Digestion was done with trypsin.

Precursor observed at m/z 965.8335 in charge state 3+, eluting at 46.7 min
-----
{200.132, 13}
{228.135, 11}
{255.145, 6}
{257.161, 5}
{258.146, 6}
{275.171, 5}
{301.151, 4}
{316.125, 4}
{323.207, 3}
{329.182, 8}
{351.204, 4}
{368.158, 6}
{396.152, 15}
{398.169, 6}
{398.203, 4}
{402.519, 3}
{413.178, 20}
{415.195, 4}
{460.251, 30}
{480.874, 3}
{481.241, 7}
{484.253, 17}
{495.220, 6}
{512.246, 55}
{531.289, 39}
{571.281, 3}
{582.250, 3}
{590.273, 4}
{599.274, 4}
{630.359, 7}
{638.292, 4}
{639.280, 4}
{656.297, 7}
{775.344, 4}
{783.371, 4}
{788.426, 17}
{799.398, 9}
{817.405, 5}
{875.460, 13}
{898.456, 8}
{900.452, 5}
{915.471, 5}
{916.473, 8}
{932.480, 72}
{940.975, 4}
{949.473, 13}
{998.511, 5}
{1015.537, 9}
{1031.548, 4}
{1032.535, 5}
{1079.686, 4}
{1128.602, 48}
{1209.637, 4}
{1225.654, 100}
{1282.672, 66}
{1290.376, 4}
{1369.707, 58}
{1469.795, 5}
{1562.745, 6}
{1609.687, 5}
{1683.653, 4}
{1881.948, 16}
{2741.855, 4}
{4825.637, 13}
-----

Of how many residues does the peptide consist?
31 residues long.

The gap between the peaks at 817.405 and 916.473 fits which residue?
The two peaks differ by 99.068; this matches valine (V), residue mass 99.068.

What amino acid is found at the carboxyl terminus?
K, that is, lysine.

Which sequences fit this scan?
- NITSTNSVVVPSGGNVSGPPVGSGTVAGQQK 0.99

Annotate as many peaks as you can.
228.135 [b2]; 257.161 [y2-H2O]; 258.146 [y2-NH3]; 275.171 [y2]; 301.151 [int. NSV]; 316.125 [int. SGGN]; 329.182 [b3]; 351.204 [int. GPPV]; 398.203 [b4-H2O]; 413.178 [int. PSGGN]; 460.251 [y4]; 512.246 [int. PSGGNV]; 531.289 [y5]; 630.359 [y6]; 788.426 [y8]; 799.398 [b8-H2O]; 817.405 [b8]; 875.460 [y9]; 898.456 [b9-H2O]; 916.473 [b9]; 932.480 [y10]; 940.975 [y21²⁺]; 998.511 [b10-NH3]; 1015.537 [b10]; 1031.548 [y11]; 1128.602 [y12]; 1225.654 [y13]; 1282.672 [y14]; 1369.707 [y15]